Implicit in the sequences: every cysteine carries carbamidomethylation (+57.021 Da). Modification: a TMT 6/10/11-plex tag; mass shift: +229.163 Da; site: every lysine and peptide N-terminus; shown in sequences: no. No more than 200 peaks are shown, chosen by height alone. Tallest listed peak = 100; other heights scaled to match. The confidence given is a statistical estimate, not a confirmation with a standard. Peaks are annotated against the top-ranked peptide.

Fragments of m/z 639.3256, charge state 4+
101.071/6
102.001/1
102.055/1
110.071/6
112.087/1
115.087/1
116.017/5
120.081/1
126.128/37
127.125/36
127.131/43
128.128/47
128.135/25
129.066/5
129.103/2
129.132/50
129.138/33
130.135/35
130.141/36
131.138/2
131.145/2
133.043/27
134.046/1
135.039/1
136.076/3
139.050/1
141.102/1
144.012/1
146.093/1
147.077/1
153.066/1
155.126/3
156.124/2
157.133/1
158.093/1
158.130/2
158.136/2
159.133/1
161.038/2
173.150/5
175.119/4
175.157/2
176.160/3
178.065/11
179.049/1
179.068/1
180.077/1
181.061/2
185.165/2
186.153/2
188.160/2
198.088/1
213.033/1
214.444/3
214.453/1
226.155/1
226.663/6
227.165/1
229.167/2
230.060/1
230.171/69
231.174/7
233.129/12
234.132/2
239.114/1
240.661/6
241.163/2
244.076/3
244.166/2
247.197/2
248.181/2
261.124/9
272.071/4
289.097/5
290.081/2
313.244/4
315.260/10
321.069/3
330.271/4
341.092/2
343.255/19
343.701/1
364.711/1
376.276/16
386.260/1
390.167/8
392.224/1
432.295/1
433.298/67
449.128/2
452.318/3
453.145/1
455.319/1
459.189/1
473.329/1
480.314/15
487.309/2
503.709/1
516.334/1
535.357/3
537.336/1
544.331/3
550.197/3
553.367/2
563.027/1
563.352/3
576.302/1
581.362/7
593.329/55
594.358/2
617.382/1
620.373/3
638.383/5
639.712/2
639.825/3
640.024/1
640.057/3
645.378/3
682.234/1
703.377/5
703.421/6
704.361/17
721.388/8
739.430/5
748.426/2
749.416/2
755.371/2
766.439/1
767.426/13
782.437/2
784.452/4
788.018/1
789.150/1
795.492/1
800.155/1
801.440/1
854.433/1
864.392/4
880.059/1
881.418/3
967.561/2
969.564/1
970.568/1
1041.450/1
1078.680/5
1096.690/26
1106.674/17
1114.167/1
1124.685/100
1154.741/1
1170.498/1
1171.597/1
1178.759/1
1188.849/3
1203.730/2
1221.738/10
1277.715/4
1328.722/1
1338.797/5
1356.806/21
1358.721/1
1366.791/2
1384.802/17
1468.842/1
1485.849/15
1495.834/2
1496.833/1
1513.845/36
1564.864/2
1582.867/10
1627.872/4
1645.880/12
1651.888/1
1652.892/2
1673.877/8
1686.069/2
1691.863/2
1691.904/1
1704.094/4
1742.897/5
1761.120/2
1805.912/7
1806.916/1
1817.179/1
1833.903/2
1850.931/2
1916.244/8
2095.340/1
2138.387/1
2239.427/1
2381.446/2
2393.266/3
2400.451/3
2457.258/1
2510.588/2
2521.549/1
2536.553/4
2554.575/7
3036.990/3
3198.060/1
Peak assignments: 376.28: y1 | 433.30: y2 | 593.33: y3 | 721.39: y4 | 881.42: y5 | 1041.45: y6 | 1170.50: y7 | 343.26: b1 | 480.31: b2 | 240.66: b2 2+ | 581.36: b3 | 767.43: b5 | 1124.69: b6 | 1221.74: b7 | 1384.80: b8 | 1513.85: b9 | 1673.88: b10 | 1833.90: b11 | 576.30: y3-NH3 | 703.38: y4-H2O | 704.36: y4-NH3 | 864.39: y5-NH3 | 563.35: b3-H2O | 620.37: b4-H2O | 749.42: b5-H2O | 1106.67: b6-H2O | 1203.73: b7-H2O | 1366.79: b8-H2O | 1495.83: b9-H2O | 748.43: b9-H2O 2+ | 315.26: a1 | 452.32: a2 | 553.37: a3 | 739.43: a5 | 1096.69: a6 | 1356.81: a8 | 1485.85: a9 | 1645.88: a10 | 1805.91: a11 | 233.13: internal-PY-CO | 239.11: internal-HT | 261.12: internal-PY | 272.07: internal-EC-H2O | 289.10: internal-CQ | 290.08: internal-EC | 321.07: internal-CC | 390.17: internal-PYE | 449.13: internal-CCQ | 453.15: internal-YEC | 455.32: internal-KP | 487.31: internal-EK | 544.33: internal-GEK | 550.20: internal-PYEC | 645.38: internal-TGEK | 101.07: Imm-Q | 102.06: Imm-E | 110.07: Imm-H | 133.04: Imm-C(cam) | 136.08: Imm-Y | 230.17: intact tag | 126.13: tag reporter | 127.13: tag reporter | 127.13: tag reporter | 128.13: tag reporter | 128.14: tag reporter | 129.13: tag reporter | 129.14: tag reporter | 130.14: tag reporter | 130.14: tag reporter | 131.14: tag reporter | 131.15: tag reporter | 134.05: Imm-C(cam) M+1 | 231.17: intact tag M+1 | 234.13: internal-PY-CO M+1 | 241.16: b2 2+ M+1 | 1496.83: b9-H2O M+1 | 1806.92: a11 M+1
Hits: {"IHTGEKPYECCQCGK": "confident"}
Modifications: only the fixed ones
Calculated monoisotopic mass: 2553.2747 Da
Precursor mass error: -0.5 ppm
Explained intensity: 81%
Order taken from the database: G4-E5

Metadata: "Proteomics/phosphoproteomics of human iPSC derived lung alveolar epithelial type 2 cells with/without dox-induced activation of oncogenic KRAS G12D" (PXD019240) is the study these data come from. The biological material was derived from Homo sapiens. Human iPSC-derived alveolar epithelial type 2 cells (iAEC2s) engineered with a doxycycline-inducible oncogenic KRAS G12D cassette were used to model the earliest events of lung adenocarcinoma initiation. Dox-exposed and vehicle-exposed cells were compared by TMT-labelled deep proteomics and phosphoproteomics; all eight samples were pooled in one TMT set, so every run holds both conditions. Conditions of this sample: strain: iPSC line with NKX2-1 GFP and SFTPC tdTomato reporters; material: iPSC-derived alveolar epithelial type 2 cells; genotype: doxycycline-inducible KRAS G12D in AAVS1; extract: whole proteome; tmt mix: doxycycline vs vehicle. Proteins were proteolysed with trypsin. Spectra were acquired on Q Exactive HF-X. The peak lists were processed by MaxQuant, which moves fragments of known charge to their 1+ m/z.